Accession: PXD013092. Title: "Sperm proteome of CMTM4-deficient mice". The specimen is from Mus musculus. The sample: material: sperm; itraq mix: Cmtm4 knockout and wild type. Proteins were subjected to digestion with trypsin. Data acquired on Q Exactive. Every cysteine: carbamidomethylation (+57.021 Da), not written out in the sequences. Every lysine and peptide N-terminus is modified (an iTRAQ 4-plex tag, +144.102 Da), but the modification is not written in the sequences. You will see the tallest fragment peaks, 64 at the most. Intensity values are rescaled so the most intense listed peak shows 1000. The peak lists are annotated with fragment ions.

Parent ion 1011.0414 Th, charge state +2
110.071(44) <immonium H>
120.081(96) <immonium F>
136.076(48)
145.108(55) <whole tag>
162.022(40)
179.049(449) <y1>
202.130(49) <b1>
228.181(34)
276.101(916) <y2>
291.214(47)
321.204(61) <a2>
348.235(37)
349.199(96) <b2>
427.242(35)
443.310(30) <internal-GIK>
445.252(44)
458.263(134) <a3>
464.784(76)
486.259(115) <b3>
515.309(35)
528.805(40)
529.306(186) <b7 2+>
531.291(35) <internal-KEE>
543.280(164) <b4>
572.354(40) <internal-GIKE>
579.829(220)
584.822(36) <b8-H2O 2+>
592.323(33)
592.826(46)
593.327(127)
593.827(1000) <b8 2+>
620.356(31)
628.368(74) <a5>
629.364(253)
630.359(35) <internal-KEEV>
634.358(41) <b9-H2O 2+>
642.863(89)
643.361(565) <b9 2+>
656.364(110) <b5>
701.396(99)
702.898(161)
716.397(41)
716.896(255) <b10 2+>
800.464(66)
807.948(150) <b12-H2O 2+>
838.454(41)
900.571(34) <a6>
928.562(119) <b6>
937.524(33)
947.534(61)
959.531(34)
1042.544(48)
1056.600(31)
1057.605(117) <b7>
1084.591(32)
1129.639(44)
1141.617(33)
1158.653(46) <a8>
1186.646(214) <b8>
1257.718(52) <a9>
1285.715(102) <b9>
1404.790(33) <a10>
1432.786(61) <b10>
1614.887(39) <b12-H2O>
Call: GFHGIKEEVFLSIPC (prob. 0.99)
Modified residues: only the fixed ones; Molecular formula: C88[13C]6H145N21[15N]2O24S; Precursor mass error: -0.6 ppm; Share of listed intensity explained: 74%; Organism: Mus musculus; Peptide ends: one end was not made by the enzyme; Stretches of unproven order: L11-I13